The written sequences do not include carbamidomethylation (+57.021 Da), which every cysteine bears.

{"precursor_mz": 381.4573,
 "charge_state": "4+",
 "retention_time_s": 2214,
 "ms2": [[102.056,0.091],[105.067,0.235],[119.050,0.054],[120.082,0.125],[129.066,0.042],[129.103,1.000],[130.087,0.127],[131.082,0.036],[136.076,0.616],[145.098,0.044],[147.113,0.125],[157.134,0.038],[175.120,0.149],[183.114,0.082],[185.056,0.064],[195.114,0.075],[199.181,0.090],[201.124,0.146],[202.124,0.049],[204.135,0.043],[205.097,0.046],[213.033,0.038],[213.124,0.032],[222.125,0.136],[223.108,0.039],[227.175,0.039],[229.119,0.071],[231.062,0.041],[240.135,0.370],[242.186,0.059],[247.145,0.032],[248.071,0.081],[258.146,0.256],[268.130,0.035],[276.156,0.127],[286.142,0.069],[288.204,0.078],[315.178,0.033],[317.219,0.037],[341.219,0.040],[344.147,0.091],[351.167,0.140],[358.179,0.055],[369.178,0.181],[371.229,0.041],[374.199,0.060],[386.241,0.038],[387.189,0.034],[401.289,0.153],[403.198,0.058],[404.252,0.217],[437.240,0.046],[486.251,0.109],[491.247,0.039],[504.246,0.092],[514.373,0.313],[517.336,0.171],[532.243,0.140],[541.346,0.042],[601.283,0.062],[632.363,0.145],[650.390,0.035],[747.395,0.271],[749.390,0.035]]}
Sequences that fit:
1) EKEYLLDDIKEK	near certain
PTMs: none; Chemical formula: C68H111N15O24; Calculated monoisotopic mass: 1521.7926 Da; Share of listed intensity explained: 55%; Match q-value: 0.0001; Measured neutral mass: 1521.800 Da
Interpreted peaks: 129.10 y1-H2O, 136.08 immonium Y, 240.14 b2-H2O, 747.40 y6, 258.15 b2, 404.25 y3, 369.18 b3-H2O, 517.34 y4, 632.36 y5, 532.24 b4-H2O, 130.09 y1-NH3, 276.16 y2, 147.11 y1, 344.15 LDD internal, 102.06 a1, 374.20 y6++, 371.23 IKE internal, 386.24 y3-H2O, 387.19 b3

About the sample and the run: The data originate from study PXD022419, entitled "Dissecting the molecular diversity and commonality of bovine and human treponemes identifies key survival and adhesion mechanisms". Protein digestion was performed with trypsin. The experiment used Q Exactive as its mass spectrometer.